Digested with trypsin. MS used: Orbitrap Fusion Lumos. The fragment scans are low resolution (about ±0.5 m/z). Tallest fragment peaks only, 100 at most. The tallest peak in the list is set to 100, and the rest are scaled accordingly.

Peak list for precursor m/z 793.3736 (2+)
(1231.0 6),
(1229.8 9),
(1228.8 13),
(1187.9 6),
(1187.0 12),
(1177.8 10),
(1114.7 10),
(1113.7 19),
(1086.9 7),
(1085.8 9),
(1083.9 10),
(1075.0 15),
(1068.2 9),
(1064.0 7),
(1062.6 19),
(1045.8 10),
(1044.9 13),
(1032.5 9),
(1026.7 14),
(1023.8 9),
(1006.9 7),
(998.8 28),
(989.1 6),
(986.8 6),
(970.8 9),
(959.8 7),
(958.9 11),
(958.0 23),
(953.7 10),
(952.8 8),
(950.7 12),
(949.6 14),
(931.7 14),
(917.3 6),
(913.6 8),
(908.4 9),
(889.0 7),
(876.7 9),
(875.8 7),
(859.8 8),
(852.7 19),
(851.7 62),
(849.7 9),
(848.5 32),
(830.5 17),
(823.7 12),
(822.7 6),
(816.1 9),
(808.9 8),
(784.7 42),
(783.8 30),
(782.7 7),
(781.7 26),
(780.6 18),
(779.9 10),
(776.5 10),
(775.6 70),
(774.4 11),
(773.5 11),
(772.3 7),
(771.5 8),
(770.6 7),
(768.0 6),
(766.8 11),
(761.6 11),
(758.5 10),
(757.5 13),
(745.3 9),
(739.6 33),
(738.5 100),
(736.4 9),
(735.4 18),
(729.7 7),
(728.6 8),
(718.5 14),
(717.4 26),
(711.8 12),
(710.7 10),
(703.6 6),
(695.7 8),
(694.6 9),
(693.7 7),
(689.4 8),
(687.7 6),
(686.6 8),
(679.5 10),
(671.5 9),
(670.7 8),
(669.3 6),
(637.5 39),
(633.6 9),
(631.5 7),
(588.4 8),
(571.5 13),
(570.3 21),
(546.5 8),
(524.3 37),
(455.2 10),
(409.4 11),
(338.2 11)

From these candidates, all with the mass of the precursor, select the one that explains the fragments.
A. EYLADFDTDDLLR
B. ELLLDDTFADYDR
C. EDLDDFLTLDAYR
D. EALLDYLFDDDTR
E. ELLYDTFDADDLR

The answer is C. Ion types: b and y; matched: 3 for A, 2 for B, 17 for C, 4 for D and 6 for E.

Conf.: 99%
Annotated peaks:
738.5,y6
851.7,y7
784.7,parent-H2O²⁺
637.5,y5
524.3,y4
739.6,y6 isotope
848.5,b7
998.8,y8
717.4,b6-H2O
570.3,b5-H2O
852.7,y7 isotope
1113.7,y9
1062.6,b9
735.4,b6
830.5,b7-H2O
949.6,b8
718.5,b6-H2O isotope
1228.8,y10
338.2,y2
409.4,y3
1114.7,y9 isotope
1229.8,y10 isotope
849.7,b7 isotope
736.4,b6 isotope
671.5,y11²⁺
588.4,b5